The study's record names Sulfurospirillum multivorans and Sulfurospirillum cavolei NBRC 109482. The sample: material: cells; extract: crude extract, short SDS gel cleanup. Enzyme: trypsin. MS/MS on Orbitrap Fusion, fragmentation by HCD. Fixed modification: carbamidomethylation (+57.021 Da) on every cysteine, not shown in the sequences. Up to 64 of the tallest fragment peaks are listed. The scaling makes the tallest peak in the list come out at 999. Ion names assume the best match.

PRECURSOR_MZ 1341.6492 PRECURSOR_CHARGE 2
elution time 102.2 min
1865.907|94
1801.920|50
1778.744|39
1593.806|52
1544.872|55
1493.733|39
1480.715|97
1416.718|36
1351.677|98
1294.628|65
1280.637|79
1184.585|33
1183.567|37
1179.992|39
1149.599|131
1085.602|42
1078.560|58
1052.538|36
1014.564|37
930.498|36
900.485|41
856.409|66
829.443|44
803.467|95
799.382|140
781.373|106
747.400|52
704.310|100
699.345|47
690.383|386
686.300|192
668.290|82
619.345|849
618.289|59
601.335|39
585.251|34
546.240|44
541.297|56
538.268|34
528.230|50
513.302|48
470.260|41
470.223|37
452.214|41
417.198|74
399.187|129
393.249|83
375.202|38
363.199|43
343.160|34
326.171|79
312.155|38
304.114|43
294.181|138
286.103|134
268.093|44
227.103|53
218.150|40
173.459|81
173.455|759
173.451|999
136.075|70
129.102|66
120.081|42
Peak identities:
294.181 y2 +FK
393.249 y3 +V
619.345 y5 +PE
690.383 y6 +A
803.467 y7 +L
1078.560 y9 +M[Oxidation]Q
1149.599 y10 +A
1280.637 y11 +M
1351.677 y12 +A
1480.715 y13 +E
1593.806 y14 +L
1865.907 y18
304.114 b3 +DTS
417.198 b4 +I
546.240 b5 +E
704.310 b7 +GT
129.102 y1-H2O
601.335 y5-H2O
1014.564 y9-CH4SO
1085.602 y10-CH4SO
1416.718 y13-CH4SO
1801.920 y18-CH4SO
286.103 b3-H2O
399.187 b4-H2O
528.230 b5-H2O
585.251 b6-H2O
686.300 b7-H2O
799.382 b8-H2O
856.409 b9-H2O
1184.585 b13-H2O
227.103 int. PE
326.171 int. PEV
120.081 imm. F
Interpretation: DTSIEGTIGGGTLEAMAM[Oxidation]QLAPEVFK, 0.99
Elemental formula: C115H188N28O41S2; Calculated monoisotopic mass: 2681.2928 Da; Mass error: -3.3 ppm; Organism: Sulfurospirillum multivorans; Order taken from the database: D1-S3, G6-T7, G9-T12, M18-Q19, P22-E23, F25-K26